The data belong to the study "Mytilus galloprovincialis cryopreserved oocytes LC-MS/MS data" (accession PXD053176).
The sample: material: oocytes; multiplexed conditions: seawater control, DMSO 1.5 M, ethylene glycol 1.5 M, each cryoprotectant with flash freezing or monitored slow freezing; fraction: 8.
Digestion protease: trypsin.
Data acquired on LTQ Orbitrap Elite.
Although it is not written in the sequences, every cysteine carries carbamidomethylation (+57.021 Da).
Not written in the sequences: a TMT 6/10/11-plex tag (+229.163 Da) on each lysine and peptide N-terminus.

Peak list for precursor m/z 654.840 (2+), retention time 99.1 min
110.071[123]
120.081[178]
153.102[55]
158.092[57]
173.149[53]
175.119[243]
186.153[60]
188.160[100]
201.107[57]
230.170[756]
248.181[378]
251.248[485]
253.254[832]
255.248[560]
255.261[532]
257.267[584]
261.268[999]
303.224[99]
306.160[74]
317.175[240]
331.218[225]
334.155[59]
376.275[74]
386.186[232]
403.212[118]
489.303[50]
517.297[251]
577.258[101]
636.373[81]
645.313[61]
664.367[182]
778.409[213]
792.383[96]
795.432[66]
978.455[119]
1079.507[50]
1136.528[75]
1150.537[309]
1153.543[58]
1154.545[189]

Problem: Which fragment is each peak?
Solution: 175.119 -> y1 +R; 306.160 -> y2 +M; 403.212 -> y3 +P; 645.313 -> y5 +NQ; 792.383 -> y6 +F; 978.455 -> y7 +W; 331.218 -> b1 +T; 517.297 -> b2 +W; 664.367 -> b3 +F; 778.409 -> b4 +N; 158.092 -> y1-NH3; 386.186 -> y3-NH3; 303.224 -> a1; 489.303 -> a2; 636.373 -> a3; 120.081 -> immonium F; 230.170 -> intact tag

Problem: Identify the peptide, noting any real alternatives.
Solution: TWFNQPMR - near certain, 99%

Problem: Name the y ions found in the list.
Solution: y1, y2, y3, y5, y6 and y7.